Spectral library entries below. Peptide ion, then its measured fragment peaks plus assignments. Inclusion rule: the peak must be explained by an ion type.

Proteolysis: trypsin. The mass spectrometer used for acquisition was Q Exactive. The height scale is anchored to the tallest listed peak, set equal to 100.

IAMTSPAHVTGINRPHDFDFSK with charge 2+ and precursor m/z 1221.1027
104.0530:18 "immonium M"
110.0710:24 "immonium H"
185.1280:44 "b2+"
381.2130:55 "y3+"
486.2350:22 "b5-H2O+"
496.2380:25 "y4+"
643.3070:100 "y5+"
781.3990:22 "a8+"
809.3980:57 "b8+"
880.4680:21 "a9+"
885.4360:17 "y15++"
899.9510:20 "b17++"
908.4620:84 "b9+"
969.4800:71 "y17++"
992.4420:65 "y8+"
1009.5040:30 "b10+"
1012.9960:26 "y18++"
1030.9990:73 "b19++"
1063.5179:21 "y19++"
1104.5389:25 "b20++"
1129.0360:26 "y20++"
1148.5450:36 "y9+"
1179.6150:21 "b12+"
1212.1021:58 "prec-H2O++"
1212.5950:96 "prec-NH3++"
1262.5870:28 "y10+"
1432.6949:34 "y12+"
1449.7531:27 "b14+"
1533.7390:93 "y13+"
1632.8030:53 "y14+"
1769.8630:23 "y15+"
1798.8900:42 "b17+"
Est. probability: 99%

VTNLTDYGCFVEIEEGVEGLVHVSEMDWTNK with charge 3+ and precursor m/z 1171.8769
120.0800:26 "immonium F"
129.1020:38 "y1-H2O+"
136.0750:29 "immonium Y"
147.1120:21 "y1+"
173.1270:50 "a2+"
183.1120:63 "b2-H2O+"
200.1380:93 "internal NL-CO"
201.1220:51 "b2+"
216.0970:58 "internal TN"
228.1330:45 "internal NL"
297.1550:28 "b3-H2O+"
315.1660:55 "b3+"
362.2010:34 "y3+"
400.2540:83 "a4+"
428.2480:74 "b4+"
511.2840:26 "b5-H2O+"
529.2960:24 "b5+"
548.2800:100 "y4+"
644.3220:26 "b6+"
663.3090:31 "y5+"
1010.4170:89 "y8+"
1109.4900:38 "y9+"
1246.5439:72 "y10+"
1345.6160:24 "y11+"
1515.7170:34 "y13+"
1644.7700:26 "y14+"
1800.8361:20 "y16+"
Est. probability: 99%

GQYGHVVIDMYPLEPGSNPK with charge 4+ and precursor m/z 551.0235
102.0550:11 "immonium E"
104.0530:26 "immonium M"
110.0710:6 "immonium H"
129.1020:8 "y1-H2O+"
136.0750:80 "immonium Y"
169.0600:6 "b2-NH3+"
183.1480:22 "internal PL-CO"
186.0870:11 "b2+"
211.1440:20 "internal PL"
229.1180:6 "internal ID"
233.1280:10 "internal YP-CO"
244.1660:7 "y2+"
261.1240:5 "internal YP"
340.1860:9 "internal PLE"
356.1570:6 "internal PGSN"
374.2070:5 "internal YPL"
469.7490:20 "y9++"
502.2610:9 "y5+"
503.2490:15 "internal YPLE"
543.2280:5 "b5+"
581.3070:5 "y6-H2O+"
599.3130:100 "y6+"
642.2990:9 "b6+"
728.3560:8 "y7+"
841.4400:19 "y8+"
938.4910:10 "y9+"
969.4740:20 "b9+"
1100.5160:11 "b10+"
Est. probability: 99%